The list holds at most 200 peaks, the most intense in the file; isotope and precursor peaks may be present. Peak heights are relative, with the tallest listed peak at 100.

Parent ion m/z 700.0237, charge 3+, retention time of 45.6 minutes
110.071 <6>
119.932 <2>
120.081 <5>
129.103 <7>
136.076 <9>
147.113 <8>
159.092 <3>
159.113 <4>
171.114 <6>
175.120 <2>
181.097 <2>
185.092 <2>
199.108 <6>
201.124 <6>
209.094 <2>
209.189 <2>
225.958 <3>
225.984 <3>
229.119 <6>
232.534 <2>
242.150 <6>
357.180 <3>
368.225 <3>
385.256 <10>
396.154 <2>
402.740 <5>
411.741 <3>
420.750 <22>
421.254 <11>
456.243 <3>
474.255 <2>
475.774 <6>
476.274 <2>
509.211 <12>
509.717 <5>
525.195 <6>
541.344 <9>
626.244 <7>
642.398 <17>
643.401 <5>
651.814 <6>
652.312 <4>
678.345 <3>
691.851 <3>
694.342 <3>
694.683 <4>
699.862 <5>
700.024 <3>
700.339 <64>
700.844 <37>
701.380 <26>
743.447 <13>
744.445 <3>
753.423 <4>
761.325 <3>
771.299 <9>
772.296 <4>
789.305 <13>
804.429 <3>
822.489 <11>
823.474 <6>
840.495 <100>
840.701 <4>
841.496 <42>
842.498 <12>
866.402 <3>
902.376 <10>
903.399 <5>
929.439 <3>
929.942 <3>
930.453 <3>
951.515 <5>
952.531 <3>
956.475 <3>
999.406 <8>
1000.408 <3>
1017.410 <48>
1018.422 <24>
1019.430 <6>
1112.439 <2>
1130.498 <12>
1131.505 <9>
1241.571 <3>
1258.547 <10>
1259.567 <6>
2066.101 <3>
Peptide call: EEHETYLDLQPTTGVPIR
Certainty: confident
Other candidates: none found
Elemental formula: C92H144N24O32; Calculated mass: 2097.0378 Da; Error: +5.4 ppm; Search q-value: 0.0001
Ions assigned: 840.495 = y8, 1017.410 = b8, 841.496 = y8 isotope, 1018.422 = b8 isotope, 420.750 = y8(2+), 642.398 = y6, 789.305 = b6, 743.447 = y7, 1130.498 = b9, 842.498 = y8 2nd isotope, 509.211 = b8(2+), 822.489 = y8-H2O, 421.254 = y8(2+) isotope, 1258.547 = b10, 902.376 = b7, 385.256 = y3, 771.299 = b6-H2O, 541.344 = y5, 1131.505 = b9 isotope, 136.076 = imm Y, 999.406 = b8-H2O, 626.244 = b5, 1019.430 = b8 2nd isotope, 171.114 = int(PT-CO), 823.474 = y8-NH3, 201.124 = int(LD-CO), 229.119 = int(LD), 475.774 = y9-H2O(2+), 199.108 = int(PT), 110.071 = imm H, 242.150 = int(LQ), 525.195 = b4, 643.401 = y6 isotope, 951.515 = y9-NH3, 509.717 = b8(2+) isotope, 694.683 = precursor-NH3(3+) isotope, 772.296 = b6-H2O isotope, 1000.408 = b8-H2O isotope, 744.445 = y7 isotope, 694.342 = precursor-NH3(3+), 700.024 = precursor(3+), 456.243 = int(PTTGV), 411.741 = y8-H2O(2+), 368.225 = y3-NH3, 175.120 = y1, 476.274 = y9-H2O(2+) isotope, 181.097 = int(PT-H2O), 396.154 = b3

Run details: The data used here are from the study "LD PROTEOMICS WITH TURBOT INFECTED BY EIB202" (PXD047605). Biological source: Scophthalmus maximus. Sample details: material: liver lipid droplets; time: 48 hours post-injection; treatment: PBS injection (control). The proteins underwent trypsin digestion. The peptide ions were fragmented by HCD; the mass spectrometer was Q Exactive HF.